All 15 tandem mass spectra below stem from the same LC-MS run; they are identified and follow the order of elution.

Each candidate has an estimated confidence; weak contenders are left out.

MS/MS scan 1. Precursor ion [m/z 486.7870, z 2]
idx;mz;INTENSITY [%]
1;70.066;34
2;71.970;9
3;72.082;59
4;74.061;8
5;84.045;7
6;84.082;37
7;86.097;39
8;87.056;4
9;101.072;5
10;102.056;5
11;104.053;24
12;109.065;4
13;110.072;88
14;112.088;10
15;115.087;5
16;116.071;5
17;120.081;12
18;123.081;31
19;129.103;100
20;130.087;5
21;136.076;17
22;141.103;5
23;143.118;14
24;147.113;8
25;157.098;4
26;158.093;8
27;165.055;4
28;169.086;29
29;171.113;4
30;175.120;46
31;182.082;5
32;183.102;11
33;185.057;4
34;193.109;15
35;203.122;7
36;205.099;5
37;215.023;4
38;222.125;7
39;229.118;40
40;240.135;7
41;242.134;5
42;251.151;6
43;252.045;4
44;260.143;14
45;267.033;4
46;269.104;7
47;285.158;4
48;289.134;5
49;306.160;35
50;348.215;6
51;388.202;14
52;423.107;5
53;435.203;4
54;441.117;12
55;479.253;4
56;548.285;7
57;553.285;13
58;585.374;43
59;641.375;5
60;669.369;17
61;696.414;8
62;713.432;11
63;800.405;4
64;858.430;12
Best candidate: MKQPVTLR (0.90)
Peak assignments: 70.066 (immonium P) | 72.082 (immonium V) | 74.061 (immonium T) | 84.045 (immonium Q-NH3) | 84.082 (immonium K-NH3) | 86.097 (immonium L/I) | 101.072 (immonium Q) | 104.053 (immonium M) | 112.088 (immonium R-NH3) | 158.093 (y1-NH3+) | 175.120 (y1+) | 242.134 (b2-H2O+) | 260.143 (b2+) | 348.215 (y6-H2O++) | 388.202 (b3+) | 585.374 (y5+) | 713.432 (y6+)

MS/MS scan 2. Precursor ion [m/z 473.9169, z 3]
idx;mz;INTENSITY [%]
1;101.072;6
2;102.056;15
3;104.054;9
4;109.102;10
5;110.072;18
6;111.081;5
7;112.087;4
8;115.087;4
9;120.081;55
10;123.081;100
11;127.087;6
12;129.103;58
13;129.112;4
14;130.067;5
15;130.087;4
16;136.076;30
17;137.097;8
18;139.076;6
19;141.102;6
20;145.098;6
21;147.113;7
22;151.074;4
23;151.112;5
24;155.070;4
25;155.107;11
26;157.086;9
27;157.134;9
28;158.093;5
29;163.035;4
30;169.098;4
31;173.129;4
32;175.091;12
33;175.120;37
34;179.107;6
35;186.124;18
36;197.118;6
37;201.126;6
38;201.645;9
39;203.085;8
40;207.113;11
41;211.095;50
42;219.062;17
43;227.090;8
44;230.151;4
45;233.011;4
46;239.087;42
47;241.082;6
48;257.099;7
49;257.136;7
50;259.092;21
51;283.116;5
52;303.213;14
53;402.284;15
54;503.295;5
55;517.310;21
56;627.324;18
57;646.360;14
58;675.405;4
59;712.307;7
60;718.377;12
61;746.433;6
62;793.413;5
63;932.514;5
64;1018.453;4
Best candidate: NVRQEFEDVKR (0.99)
Peak assignments: 101.072 (immonium Q) | 102.056 (immonium E) | 112.087 (immonium R-NH3) | 120.081 (immonium F) | 158.093 (y1-NH3+) | 175.120 (y1+) | 186.124 (a2+) | 201.645 (y3++) | 303.213 (y2+) | 402.284 (y3+) | 517.310 (y4+) | 627.324 (b5+) | 646.360 (y5+) | 793.413 (y6+) | 1018.453 (b8+)

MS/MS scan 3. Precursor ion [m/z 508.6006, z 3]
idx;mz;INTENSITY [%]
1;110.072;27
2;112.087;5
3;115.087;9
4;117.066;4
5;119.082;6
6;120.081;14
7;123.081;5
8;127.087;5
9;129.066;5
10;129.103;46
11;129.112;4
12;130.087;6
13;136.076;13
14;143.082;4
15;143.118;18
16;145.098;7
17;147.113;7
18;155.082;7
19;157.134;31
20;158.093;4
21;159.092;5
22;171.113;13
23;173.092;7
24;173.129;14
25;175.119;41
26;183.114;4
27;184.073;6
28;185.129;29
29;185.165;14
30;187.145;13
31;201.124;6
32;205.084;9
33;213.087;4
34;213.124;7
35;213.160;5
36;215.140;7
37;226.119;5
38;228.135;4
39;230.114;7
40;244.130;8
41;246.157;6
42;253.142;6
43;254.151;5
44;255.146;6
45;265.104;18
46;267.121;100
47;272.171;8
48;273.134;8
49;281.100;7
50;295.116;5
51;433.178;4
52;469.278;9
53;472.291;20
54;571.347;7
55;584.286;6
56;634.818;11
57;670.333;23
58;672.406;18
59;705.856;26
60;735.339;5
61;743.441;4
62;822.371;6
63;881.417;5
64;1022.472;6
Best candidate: IAATQSLSEEYRR (0.90)
Peak assignments: 112.087 (immonium R-NH3) | 129.112 (immonium R) | 136.076 (immonium Y) | 157.134 (a2+) | 158.093 (y1-NH3+) | 175.119 (y1+) | 185.129 (b2+) | 226.119 (internal-AAT-H2O) | 244.130 (internal-AAT) | 584.286 (y9++) | 634.818 (y10++) | 670.333 (y11++) | 705.856 (y12++) | 735.339 (y5-NH3+) | 822.371 (y6-NH3+)

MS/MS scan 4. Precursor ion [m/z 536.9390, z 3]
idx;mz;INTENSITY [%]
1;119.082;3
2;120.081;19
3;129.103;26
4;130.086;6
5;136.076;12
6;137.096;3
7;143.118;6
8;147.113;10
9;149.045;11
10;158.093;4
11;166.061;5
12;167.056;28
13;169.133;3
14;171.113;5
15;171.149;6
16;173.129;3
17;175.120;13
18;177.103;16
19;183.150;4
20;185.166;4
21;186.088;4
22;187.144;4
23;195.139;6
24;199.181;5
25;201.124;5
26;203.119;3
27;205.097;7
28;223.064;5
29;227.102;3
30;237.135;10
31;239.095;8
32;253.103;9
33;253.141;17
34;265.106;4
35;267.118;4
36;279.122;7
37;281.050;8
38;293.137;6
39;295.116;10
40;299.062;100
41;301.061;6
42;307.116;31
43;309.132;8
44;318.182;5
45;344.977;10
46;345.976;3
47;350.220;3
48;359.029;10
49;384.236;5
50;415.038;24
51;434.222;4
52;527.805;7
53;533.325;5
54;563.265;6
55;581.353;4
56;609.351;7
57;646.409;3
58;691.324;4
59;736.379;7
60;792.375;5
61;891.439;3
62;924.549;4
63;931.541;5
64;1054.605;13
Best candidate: M(ox)FGRPIVTQEQMR (0.90)
Peak assignments: 120.081 (immonium F) | 158.093 (y1-NH3+) | 175.120 (y1+) | 267.118 (a2+) | 295.116 (b2+) | 434.222 (y3+) | 563.265 (y4+) | 691.324 (y5+) | 792.375 (y6+) | 891.439 (y7+)

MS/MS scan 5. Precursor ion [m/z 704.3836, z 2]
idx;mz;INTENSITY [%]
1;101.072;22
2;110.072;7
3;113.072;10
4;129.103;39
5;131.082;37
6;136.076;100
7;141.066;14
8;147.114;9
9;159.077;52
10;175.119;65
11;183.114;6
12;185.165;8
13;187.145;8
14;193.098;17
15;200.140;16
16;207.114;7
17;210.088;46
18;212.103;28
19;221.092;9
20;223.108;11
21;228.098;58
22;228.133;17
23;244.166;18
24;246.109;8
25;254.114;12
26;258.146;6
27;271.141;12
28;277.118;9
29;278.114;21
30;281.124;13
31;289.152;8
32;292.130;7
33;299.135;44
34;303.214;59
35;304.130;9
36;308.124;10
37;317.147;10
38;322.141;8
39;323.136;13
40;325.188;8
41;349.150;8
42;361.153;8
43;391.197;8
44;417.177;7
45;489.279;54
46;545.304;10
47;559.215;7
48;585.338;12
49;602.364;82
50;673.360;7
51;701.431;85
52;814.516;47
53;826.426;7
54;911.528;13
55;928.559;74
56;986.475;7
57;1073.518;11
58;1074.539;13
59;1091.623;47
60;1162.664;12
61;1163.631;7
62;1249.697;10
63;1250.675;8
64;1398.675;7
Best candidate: GTSAYNLVLGEKR (0.99)
Peak assignments: 131.082 (a2+) | 136.076 (immonium Y) | 141.066 (b2-H2O+) | 159.077 (b2+) | 175.119 (y1+) | 200.140 (internal-NL-CO) | 228.098 (b3-H2O+) | 228.133 (internal-NL) | 246.109 (b3+) | 258.146 (internal-EK) | 278.114 (internal-YN) | 289.152 (a4+) | 299.135 (b4-H2O+) | 303.214 (y2+) | 304.130 (internal-SAY-H2O) | 317.147 (b4+) | 322.141 (internal-SAY) | 349.150 (internal-AYN) | 391.197 (internal-YNL) | 489.279 (y4+) | 585.338 (y5-NH3+) | 602.364 (y5+) | 701.431 (y6+) | 814.516 (y7+) | 911.528 (y8-NH3+) | 928.559 (y8+) | 1091.623 (y9+) | 1162.664 (y10+) | 1249.697 (y11+)

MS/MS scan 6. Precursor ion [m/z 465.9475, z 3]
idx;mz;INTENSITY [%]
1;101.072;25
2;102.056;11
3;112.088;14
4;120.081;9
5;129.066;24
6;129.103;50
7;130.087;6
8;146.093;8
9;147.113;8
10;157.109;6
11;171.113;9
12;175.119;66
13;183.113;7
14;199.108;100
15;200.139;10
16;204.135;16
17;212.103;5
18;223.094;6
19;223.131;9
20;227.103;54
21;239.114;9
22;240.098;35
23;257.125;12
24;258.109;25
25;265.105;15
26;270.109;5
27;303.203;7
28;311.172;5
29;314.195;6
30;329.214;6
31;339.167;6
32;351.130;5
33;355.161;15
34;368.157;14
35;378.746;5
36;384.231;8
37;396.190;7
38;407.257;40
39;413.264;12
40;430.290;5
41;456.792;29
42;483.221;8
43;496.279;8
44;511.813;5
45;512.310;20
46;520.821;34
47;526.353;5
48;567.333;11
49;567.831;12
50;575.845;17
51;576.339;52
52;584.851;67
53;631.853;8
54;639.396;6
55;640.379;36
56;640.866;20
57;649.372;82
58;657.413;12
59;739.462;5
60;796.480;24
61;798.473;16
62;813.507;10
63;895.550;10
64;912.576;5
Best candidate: IGAEVKPGDILVGK (0.90)
Peak assignments: 102.056 (immonium E) | 129.103 (y1-H2O+) | 130.087 (y1-NH3+) | 147.113 (y1+) | 171.113 (b2+) | 204.135 (y2+) | 303.203 (y3+) | 798.473 (y8+)

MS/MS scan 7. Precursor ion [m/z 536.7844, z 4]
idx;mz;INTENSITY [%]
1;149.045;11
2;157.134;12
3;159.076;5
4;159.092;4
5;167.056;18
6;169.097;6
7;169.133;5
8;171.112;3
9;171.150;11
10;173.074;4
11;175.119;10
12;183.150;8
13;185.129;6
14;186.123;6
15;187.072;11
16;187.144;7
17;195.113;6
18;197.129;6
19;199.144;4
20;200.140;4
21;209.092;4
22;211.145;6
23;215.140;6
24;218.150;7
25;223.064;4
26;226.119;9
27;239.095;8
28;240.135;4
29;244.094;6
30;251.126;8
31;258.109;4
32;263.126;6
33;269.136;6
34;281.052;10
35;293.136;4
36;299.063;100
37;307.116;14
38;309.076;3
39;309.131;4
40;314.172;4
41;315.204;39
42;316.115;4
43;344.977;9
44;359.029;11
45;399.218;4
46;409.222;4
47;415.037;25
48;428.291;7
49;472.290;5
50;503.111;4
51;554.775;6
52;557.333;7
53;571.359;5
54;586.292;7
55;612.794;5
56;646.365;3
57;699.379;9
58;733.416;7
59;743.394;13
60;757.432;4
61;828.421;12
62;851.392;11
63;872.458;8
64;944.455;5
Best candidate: GADGKEFKFQPPVGEELPAK (0.90)
Peak assignments: 200.140 (y2-H2O+) | 218.150 (y2+) | 244.094 (b3+) | 315.204 (y3+) | 428.291 (y4+) | 554.775 (b10++) | 557.333 (y5+) | 743.394 (y7+)

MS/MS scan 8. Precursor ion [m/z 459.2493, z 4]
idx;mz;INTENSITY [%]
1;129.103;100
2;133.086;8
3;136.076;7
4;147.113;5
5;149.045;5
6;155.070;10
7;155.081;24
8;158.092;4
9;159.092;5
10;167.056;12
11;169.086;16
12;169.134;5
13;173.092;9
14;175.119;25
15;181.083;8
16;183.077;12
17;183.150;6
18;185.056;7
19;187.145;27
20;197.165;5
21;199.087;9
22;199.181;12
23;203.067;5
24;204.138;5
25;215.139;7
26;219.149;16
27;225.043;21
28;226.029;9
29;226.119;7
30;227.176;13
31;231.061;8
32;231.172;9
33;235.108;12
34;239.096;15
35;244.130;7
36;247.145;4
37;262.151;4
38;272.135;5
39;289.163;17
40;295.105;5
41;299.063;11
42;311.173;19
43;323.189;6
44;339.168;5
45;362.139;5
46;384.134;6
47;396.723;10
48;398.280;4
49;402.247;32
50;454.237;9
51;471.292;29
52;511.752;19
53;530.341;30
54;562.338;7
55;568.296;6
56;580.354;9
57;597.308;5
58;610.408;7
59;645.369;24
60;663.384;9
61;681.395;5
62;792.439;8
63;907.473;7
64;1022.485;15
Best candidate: EAGVKLTIDDFDKINR (0.99)
Peak assignments: 158.092 (y1-NH3+) | 173.092 (a2+) | 175.119 (y1+) | 183.077 (b2-H2O+) | 272.135 (y2-NH3+) | 289.163 (y2+) | 323.189 (y5++) | 339.168 (b4-H2O+) | 396.723 (y6++) | 398.280 (internal-GVKL) | 402.247 (y3+) | 454.237 (y7++) | 511.752 (y8++) | 530.341 (y4+) | 568.296 (y9++) | 645.369 (y5+) | 681.395 (b7-H2O+) | 792.439 (y6+) | 907.473 (y7+) | 1022.485 (y8+)

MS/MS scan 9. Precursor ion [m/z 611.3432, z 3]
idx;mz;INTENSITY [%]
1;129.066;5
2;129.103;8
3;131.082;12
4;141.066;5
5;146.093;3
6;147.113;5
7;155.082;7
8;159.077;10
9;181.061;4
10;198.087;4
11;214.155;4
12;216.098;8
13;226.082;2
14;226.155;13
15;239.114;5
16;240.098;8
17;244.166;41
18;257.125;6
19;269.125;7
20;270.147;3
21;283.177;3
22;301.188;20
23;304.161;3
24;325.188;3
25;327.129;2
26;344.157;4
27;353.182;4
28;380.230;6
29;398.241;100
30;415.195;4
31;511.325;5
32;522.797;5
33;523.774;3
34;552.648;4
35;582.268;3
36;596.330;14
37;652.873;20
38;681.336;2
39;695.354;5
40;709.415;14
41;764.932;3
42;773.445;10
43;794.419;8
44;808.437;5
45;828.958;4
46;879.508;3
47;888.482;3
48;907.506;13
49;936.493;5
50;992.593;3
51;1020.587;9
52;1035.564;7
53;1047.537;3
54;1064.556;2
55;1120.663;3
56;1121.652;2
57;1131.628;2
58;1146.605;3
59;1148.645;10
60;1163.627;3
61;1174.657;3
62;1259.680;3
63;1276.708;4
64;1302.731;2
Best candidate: ASQQIIFRYDVIPGPK (0.99)
Peak assignments: 129.103 (y1-H2O+) | 131.082 (a2+) | 141.066 (b2-H2O+) | 147.113 (y1+) | 155.082 (internal-PG) | 159.077 (b2+) | 198.087 (internal-SQ-H2O) | 216.098 (internal-SQ) | 226.155 (y2-H2O+) | 244.166 (y2+) | 257.125 (internal-QQ) | 269.125 (b3-H2O+) | 283.177 (y3-H2O+) | 301.188 (y3+) | 344.157 (internal-SQQ) | 380.230 (y4-H2O+) | 398.241 (y4+) | 415.195 (b4+) | 511.325 (y5+) | 522.797 (y9++) | 582.268 (internal-FRYD) | 596.330 (y10++) | 652.873 (y11++) | 709.415 (y12++) | 764.932 (y13-NH3++) | 773.445 (y13++) | 828.958 (y14-NH3++) | 888.482 (y8+)

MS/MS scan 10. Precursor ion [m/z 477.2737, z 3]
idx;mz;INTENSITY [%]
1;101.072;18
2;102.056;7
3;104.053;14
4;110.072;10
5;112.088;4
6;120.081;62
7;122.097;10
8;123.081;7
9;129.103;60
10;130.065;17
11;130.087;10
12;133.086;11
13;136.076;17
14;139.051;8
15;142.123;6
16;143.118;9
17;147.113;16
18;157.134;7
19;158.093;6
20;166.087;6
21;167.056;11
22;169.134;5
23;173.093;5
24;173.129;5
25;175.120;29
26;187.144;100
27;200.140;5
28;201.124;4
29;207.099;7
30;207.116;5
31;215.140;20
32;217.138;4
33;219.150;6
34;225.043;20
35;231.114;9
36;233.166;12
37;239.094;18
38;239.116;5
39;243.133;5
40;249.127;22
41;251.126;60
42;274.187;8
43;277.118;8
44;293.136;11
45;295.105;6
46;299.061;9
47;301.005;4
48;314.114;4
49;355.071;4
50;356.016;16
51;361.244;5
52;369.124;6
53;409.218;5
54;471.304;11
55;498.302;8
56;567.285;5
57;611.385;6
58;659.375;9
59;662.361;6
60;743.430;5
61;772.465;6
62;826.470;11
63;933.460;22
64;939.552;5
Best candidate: TLEFLSQIHTLK (0.99)
Peak assignments: 101.072 (immonium Q) | 102.056 (immonium E) | 110.072 (immonium H) | 120.081 (immonium F) | 129.103 (y1-H2O+) | 130.087 (y1-NH3+) | 147.113 (y1+) | 187.144 (a2+) | 215.140 (b2+) | 361.244 (y3+) | 498.302 (y4+) | 611.385 (y5+) | 826.470 (y7+) | 939.552 (y8+)

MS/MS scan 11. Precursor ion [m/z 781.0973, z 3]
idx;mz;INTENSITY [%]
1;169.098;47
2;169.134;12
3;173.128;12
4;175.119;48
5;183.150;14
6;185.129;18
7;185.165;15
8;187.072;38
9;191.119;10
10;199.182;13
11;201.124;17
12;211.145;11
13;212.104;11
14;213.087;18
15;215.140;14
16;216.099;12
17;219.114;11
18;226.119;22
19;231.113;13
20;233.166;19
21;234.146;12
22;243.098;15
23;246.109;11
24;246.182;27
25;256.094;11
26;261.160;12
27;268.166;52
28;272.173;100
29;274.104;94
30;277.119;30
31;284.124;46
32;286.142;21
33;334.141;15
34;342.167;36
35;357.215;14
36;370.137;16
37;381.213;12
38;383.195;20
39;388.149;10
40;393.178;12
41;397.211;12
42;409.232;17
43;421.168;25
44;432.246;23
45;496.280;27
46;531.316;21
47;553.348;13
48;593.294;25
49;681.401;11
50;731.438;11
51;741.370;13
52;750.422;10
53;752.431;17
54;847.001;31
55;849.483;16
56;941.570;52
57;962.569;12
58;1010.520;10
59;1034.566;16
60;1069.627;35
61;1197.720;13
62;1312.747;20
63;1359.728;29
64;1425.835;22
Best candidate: SGEFLDPAVIDKGAPLTVVGEVK (0.99)
Peak assignments: 226.119 (internal-GAP) | 246.109 (a3+) | 246.182 (y2+) | 256.094 (b3-H2O+) | 268.166 (internal-PAV) | 274.104 (b3+) | 284.124 (internal-DPA) | 286.142 (internal-VGE) | 334.141 (internal-GEF) | 357.215 (y3-H2O+) | 383.195 (internal-DPAV) | 393.178 (a4+) | 397.211 (internal-LDPA) | 421.168 (b4+) | 432.246 (y4+) | 496.280 (internal-PAVID) | 531.316 (y5+) | 731.438 (y7+) | 847.001 (y17++) | 941.570 (y9+) | 1069.627 (y11+) | 1197.720 (y12+) | 1312.747 (y13+) | 1425.835 (y14+)

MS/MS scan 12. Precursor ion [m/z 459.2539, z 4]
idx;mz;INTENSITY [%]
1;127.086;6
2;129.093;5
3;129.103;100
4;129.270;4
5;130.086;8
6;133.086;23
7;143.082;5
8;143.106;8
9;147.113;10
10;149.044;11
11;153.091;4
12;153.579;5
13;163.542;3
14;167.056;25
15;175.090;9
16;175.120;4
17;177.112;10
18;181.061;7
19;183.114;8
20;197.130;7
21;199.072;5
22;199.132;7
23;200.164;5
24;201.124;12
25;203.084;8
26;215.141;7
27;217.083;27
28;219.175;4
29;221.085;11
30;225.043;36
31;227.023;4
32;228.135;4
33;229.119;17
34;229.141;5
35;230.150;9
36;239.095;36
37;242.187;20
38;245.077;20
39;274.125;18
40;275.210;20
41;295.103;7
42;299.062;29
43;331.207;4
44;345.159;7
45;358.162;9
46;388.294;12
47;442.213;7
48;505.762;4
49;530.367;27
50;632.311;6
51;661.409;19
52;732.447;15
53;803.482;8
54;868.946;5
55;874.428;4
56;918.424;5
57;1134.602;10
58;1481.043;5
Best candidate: IDEITKAMEAAMAALKK (0.99)
Peak assignments: 129.103 (y1-H2O+) | 130.086 (y1-NH3+) | 147.113 (y1+) | 201.124 (a2+) | 229.119 (b2+) | 274.125 (internal-AAM) | 275.210 (y2+) | 331.207 (y6++) | 345.159 (internal-AAMA) | 358.162 (b3+) | 388.294 (y3+) | 530.367 (y5+) | 661.409 (y6+) | 732.447 (y7+) | 803.482 (y8+) | 1134.602 (y11+)

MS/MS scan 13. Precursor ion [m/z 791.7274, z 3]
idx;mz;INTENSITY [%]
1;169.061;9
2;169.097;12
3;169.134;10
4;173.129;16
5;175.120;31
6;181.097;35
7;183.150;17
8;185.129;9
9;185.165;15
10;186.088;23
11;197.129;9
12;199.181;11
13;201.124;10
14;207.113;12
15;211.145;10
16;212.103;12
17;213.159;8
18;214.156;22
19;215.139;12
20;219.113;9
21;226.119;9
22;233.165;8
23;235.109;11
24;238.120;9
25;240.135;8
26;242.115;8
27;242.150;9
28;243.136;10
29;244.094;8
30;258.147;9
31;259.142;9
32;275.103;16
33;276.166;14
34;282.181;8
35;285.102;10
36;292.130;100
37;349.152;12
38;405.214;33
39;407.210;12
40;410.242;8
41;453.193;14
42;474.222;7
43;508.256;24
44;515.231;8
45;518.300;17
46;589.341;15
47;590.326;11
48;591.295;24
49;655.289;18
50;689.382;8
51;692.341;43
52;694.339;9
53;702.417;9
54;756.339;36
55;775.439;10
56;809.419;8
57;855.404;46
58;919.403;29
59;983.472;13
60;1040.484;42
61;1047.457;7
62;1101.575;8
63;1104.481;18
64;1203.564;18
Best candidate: YQIIKELFAYGQYTM(ox)TMTR (0.99)
Peak assignments: 175.120 (y1+) | 186.088 (internal-GQ) | 207.113 (internal-AY-CO) | 214.156 (internal-QI-CO) | 215.139 (internal-EL-CO) | 219.113 (internal-FA) | 235.109 (internal-AY) | 240.135 (internal-KE-H2O) | 242.150 (internal-QI) | 243.136 (internal-EL) | 258.147 (internal-KE) | 259.142 (y2-NH3+) | 275.103 (b2-NH3+) | 276.166 (y2+) | 292.130 (b2+) | 349.152 (internal-YGQ) | 405.214 (b3+) | 407.210 (y3+) | 508.256 (y4+) | 515.231 (y8-H2O++) | 518.300 (b4+) | 591.295 (y5-CH4SO+) | 655.289 (y5+) | 692.341 (y6-CH4SO+) | 756.339 (y6+) | 775.439 (b6+) | 809.419 (b13++) | 855.404 (y7-CH4SO+) | 919.403 (y7+) | 1040.484 (y9-CH4SO+) | 1047.457 (y8+) | 1104.481 (y9+)

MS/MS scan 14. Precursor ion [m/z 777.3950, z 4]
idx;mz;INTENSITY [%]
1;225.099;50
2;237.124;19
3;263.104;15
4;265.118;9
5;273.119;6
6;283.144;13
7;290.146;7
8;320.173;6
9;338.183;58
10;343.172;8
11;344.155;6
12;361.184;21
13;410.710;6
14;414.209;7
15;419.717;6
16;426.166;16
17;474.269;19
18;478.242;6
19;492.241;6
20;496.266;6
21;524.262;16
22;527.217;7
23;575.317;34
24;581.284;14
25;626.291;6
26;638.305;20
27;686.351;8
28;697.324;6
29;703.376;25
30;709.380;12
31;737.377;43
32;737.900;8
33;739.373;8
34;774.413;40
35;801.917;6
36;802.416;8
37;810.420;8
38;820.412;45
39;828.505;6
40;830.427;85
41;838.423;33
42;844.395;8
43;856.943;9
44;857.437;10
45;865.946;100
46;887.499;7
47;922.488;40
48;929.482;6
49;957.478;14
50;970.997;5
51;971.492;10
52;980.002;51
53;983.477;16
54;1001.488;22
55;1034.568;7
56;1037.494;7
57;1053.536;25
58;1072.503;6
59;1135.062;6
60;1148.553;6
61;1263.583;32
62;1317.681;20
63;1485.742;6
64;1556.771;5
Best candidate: SHLWGGVTYFDIAGERPGEFIAQTLADR (0.99)
Peak assignments: 225.099 (b2+) | 237.124 (internal-TY-CO) | 263.104 (internal-FD) | 265.118 (internal-TY) | 273.119 (y2-NH3+) | 290.146 (y2+) | 320.173 (b3-H2O+) | 338.183 (b3+) | 343.172 (y3-H2O+) | 344.155 (y3-NH3+) | 361.184 (y3+) | 410.710 (b8-H2O++) | 414.209 (internal-AGER) | 419.717 (b8++) | 426.166 (internal-YFD) | 474.269 (y4+) | 492.241 (b9-H2O++) | 496.266 (a4+) | 524.262 (b4+) | 527.217 (internal-TYFD) | 575.317 (y5+) | 581.284 (b5+) | 638.305 (b6+) | 686.351 (y6-NH3+) | 703.376 (y6+) | 709.380 (a7+) | 737.377 (b7+) | 774.413 (y7+) | 801.917 (y14++) | 802.416 (y14++ M+1) | 820.412 (b8-H2O+) | 830.427 (y15++) | 838.423 (b8+) | 856.943 (y16-H2O++) | 857.437 (y16-NH3++) | 865.946 (y16++) | 887.499 (y8+) | 922.488 (y17++) | 970.997 (y18-H2O++) | 971.492 (y18-NH3++) | 980.002 (y18++) | 983.477 (b9-H2O+) | 1001.488 (b9+) | 1034.568 (y9+) | 1053.536 (y19++) | 1135.062 (y20++) | 1148.553 (b10+) | 1263.583 (b11+) | 1317.681 (y12+)

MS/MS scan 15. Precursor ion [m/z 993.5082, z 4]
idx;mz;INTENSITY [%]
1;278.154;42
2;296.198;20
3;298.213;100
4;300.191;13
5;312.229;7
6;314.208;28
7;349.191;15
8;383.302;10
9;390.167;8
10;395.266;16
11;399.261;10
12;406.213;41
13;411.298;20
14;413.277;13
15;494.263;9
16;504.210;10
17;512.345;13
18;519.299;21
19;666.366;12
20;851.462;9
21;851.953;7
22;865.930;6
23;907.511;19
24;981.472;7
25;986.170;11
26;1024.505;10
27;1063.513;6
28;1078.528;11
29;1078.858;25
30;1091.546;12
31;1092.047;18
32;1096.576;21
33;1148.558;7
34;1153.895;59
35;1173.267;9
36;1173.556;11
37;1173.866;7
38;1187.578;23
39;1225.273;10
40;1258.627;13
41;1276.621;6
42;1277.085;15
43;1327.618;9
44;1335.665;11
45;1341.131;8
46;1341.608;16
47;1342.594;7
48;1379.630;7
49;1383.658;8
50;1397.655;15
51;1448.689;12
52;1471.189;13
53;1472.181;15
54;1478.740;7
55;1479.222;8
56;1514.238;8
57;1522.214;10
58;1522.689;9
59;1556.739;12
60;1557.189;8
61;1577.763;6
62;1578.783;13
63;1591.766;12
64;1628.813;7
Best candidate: VVVITPEYNPTAYRADYWMPLRPESDGALFLGAMK (0.90)
Peak assignments: 278.154 (y2+) | 296.198 (internal-VIT-H2O) | 298.213 (b3+) | 312.229 (internal-VVI) | 314.208 (internal-VIT) | 349.191 (y3+) | 383.302 (a4+) | 390.167 (internal-PEY) | 406.213 (y4+) | 411.298 (b4+) | 413.277 (internal-VVIT) | 504.210 (internal-PEYN) | 512.345 (b5+) | 519.299 (y5+) | 666.366 (y6+) | 851.462 (y16++) | 907.511 (y9+) | 986.170 (y26+++) | 1078.528 (y28+++) | 1078.858 (y28+++ M+1) | 1091.546 (y19++) | 1092.047 (y19++ M+1) | 1153.895 (y30+++) | 1187.578 (y31+++) | 1225.273 (y32+++) | 1335.665 (y13+) | 1478.740 (y26++)

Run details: Sample source (organism): Nitrospira moscoviensis. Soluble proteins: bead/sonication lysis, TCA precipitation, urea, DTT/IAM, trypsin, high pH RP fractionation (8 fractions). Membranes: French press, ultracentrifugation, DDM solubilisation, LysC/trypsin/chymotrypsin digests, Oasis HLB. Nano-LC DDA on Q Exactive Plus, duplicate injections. The sample: strain: M-1; genome: NZ_CP011801.1; material: cells; medium: NOB mineral salts medium with nitrite; setting: membrane bioreactor, steady state; extract: membrane protein fraction (DDM solubilised). The digestion used trypsin.